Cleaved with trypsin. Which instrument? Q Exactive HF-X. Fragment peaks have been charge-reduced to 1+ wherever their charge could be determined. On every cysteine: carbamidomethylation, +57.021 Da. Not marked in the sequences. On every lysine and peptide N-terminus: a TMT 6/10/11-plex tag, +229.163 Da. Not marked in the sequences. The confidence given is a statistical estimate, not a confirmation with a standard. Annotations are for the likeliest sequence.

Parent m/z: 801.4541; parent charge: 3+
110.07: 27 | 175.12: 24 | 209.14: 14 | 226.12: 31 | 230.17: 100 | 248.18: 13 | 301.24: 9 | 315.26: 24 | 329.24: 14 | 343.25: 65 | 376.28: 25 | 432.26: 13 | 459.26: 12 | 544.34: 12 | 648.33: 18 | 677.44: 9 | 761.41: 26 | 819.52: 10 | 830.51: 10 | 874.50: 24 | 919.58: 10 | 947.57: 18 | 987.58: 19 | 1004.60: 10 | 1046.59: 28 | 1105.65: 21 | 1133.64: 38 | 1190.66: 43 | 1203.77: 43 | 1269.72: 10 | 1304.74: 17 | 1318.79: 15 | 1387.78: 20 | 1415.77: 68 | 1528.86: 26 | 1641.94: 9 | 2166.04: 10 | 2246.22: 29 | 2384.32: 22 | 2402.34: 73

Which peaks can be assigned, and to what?
175.12 is y1 | 230.17 is cleaved tag | 432.26 is y4 | 648.33 is y6 | 761.41 is y7 | 819.52 is b3 | 874.50 is y8 | 919.58 is a4 | 947.57 is b4 | 987.58 is y9 | 1004.60 is b5 | 1105.65 is a6 | 1133.64 is b6 | 1190.66 is b7 | 1269.72 is y12 | 1387.78 is a9 | 1415.77 is b9 | 1528.86 is b10 | 1641.94 is b11 | 2402.34 is p

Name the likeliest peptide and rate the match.
1. KTMQGEGPQLLLSEAVSR 99%

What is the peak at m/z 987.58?
m/z 987.58 corresponds to y9, i.e. the last 9 residues (LLLSEAVSR), charge 1+.

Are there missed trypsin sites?
The number of missed sites is 1: after K1.

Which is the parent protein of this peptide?
Large proline-rich protein BAG6 (BAG6, P46379), residues 1052 to 1069.